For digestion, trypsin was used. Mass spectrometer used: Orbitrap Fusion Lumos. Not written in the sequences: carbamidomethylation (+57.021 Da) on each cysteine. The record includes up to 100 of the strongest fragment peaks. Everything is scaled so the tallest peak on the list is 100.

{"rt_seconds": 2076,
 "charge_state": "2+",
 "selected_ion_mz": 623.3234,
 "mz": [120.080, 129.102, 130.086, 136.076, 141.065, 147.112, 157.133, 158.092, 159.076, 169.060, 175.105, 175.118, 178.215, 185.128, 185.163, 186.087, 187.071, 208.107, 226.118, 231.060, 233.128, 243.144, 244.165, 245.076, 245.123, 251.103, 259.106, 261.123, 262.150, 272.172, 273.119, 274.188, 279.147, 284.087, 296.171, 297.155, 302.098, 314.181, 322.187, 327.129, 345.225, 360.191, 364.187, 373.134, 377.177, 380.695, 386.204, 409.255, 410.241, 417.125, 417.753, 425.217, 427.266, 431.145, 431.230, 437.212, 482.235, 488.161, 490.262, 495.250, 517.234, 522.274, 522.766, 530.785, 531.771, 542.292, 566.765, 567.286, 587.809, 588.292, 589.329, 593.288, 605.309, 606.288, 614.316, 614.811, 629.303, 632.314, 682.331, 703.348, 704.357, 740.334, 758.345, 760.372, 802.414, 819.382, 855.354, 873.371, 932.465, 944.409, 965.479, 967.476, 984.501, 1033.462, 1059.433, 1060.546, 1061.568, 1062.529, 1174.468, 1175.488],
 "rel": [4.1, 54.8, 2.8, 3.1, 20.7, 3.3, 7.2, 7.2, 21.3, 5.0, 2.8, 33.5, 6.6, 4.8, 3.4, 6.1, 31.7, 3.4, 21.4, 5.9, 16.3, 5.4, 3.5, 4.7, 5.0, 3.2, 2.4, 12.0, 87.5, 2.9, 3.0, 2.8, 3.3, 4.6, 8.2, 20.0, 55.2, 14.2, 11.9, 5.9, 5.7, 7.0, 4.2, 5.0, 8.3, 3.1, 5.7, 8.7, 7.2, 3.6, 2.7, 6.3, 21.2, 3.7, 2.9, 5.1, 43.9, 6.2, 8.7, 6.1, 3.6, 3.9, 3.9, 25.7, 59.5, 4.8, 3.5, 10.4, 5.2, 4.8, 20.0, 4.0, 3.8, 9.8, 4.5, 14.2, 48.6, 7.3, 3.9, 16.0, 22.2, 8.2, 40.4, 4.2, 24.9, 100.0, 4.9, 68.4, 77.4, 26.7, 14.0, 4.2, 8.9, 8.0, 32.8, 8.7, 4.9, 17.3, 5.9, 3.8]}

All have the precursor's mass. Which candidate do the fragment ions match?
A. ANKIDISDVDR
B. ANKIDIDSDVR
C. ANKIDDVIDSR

C, sequence ANKIDDVIDSR. Matched b and y fragment ions: 11 for A, 12 for B and 15 for C.

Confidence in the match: almost certain, 99%
Fragment assignments: 158.092 [a2]; 169.060 [b2-NH3]; 175.118 [y1]; 186.087 [b2]; 245.123 [y2-NH3]; 262.150 [y2]; 296.171 [b3-H2O]; 297.155 [b3-NH3]; 314.181 [b3]; 377.177 [y3]; 409.255 [b4-H2O]; 410.241 [b4-NH3]; 427.266 [b4]; 490.262 [y4]; 522.274 [y9-NH3²⁺]; 530.785 [y9²⁺]; 542.292 [b5]; 587.809 [y10²⁺]; 589.329 [y5]; 614.316 [parent-H2O²⁺]; 614.811 [parent-NH3²⁺]; 704.357 [y6]; 819.382 [y7]; 932.465 [y8]; 967.476 [b9-NH3]; 984.501 [b9]
Another precursor seems to contribute: ADDADEFGYSR (2+, m/z 623.25): 187.071 [b2]; 302.098 [b3]; 373.134 [b4]; 482.235 [y4]; 488.161 [b5]; 629.303 [y5]; 758.345 [y6]; 873.371 [y7]; 944.409 [y8]; 1059.433 [y9]; 1174.468 [y10]